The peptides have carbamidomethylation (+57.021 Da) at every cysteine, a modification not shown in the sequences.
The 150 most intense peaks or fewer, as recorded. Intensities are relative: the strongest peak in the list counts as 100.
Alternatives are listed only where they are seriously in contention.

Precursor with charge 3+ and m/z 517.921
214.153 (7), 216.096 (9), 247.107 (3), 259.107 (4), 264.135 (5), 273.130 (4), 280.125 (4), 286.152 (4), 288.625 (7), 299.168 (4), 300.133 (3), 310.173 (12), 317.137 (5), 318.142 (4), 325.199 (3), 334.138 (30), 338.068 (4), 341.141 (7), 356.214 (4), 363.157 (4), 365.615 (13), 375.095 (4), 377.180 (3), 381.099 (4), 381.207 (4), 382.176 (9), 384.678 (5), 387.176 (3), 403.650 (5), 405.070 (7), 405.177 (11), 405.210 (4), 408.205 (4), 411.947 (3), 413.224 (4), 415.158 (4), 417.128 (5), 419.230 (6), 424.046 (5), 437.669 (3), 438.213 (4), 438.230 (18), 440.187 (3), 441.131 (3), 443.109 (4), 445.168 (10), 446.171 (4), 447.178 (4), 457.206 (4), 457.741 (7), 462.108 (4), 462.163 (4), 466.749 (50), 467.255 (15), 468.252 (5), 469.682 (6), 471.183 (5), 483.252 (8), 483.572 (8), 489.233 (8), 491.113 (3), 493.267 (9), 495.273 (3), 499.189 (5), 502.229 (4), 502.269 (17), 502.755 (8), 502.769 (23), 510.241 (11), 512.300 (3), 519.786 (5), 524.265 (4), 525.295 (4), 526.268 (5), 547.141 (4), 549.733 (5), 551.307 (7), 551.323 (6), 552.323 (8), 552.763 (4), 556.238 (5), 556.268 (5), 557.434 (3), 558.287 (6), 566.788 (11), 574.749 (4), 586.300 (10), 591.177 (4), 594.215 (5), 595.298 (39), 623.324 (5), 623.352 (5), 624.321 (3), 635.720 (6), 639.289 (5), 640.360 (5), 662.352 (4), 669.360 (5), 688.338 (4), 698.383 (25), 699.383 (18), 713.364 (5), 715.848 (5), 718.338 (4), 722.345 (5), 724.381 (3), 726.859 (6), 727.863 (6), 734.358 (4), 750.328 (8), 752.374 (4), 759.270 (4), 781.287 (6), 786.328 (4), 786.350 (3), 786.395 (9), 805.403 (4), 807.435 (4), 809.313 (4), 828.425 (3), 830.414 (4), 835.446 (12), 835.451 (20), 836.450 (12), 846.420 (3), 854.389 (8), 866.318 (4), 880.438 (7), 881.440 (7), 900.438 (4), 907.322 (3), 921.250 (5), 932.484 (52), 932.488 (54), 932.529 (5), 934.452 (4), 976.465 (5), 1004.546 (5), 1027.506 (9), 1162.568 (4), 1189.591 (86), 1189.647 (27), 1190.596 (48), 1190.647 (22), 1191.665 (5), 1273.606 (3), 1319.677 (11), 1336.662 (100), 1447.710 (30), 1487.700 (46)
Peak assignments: 216.10: b2, 310.17: y2, 334.14: FGE internal, 363.16: b3, 381.21: y3, 405.18: FGEA internal, 405.21: LGAY internal, 438.23: y4, 466.75: y8^2, 467.26: y8^2 iso1, 502.27: y9^2, 551.32: y5, 566.79: y10^2, 586.30: y11-H2O^2, 595.30: y11^2, 623.32: PHFLGA internal, 698.38: y6, 699.38: y6 iso1, 835.45: y7, 836.45: y7 iso1, 932.49: y8, 1189.59: y11, 1190.60: y11 iso1, 1336.66: y12, 1447.71: y13-NH3
Best match: SQFGEAPHFLGAYK - almost certain
Modifications: none; Chemical formula: C73H102N18O20; Bonds covered: 11 of 13; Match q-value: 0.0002; Observed mass: 1550.741 Da; Cleavage: one end was not made by the enzyme; Residues the ladder does not order: S1-Q2, Y13-K14

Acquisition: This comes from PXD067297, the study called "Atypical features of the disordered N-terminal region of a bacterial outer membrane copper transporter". The sample comes from Caulobacter vibrioides NA1000. Recorded for this sample: strain: NA1000; medium: PYE. Proteolytic enzyme: trypsin. The instrument used was timsTOF Pro.